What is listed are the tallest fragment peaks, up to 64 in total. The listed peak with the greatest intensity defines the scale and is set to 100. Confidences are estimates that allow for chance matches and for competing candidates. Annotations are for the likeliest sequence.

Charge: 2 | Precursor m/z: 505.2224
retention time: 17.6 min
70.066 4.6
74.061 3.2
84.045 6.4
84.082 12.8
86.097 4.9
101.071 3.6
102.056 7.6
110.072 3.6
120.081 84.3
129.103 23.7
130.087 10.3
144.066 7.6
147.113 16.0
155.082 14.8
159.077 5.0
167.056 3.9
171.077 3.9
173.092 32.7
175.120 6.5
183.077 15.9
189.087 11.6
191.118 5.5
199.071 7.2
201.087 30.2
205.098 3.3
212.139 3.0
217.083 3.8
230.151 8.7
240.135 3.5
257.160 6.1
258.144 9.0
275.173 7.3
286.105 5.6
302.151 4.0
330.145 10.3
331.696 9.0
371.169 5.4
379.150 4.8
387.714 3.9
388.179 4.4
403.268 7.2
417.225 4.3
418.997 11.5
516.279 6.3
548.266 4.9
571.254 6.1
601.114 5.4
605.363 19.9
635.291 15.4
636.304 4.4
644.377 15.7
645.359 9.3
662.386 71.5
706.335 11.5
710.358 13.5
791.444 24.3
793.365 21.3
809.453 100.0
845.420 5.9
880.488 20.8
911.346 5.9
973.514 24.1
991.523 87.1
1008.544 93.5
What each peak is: 793.37 -> y7, 635.29 -> y5, 189.09 -> a2, 706.34 -> y6, 199.07 -> b2-18, 175.12 -> y1, 84.05 -> immonium Q-17, 286.11 -> b3-18, 548.27 -> y4, 388.18 -> y7-18^2+, 417.23 -> y3, 217.08 -> b2, 101.07 -> immonium Q, 74.06 -> immonium T
Possible sequences:
1. DTSASMNQR (90%)
Calculated monoisotopic mass: 1008.4295 Da | Precursor mass error: +0.8 ppm | Bonds covered: 6 of 8 | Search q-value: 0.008 | Stretches of unproven order: D1-T2, N7-Q8
Likely co-fragmented peptide: EAFGTTKQK/2 at m/z 505.27, with 147.11 -> y1, 201.09 -> b2, 275.17 -> y2, 403.27 -> y3, 605.36 -> y5, 662.39 -> y6, 809.45 -> y7, 880.49 -> y8

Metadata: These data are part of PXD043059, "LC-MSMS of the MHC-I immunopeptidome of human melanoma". The sample analysed here came from Homo sapiens. Experimental condition: extract: MHC class I immunoprecipitated peptides. Data were acquired on peptides that had not been treated with a protease. Spectra from orbitrap.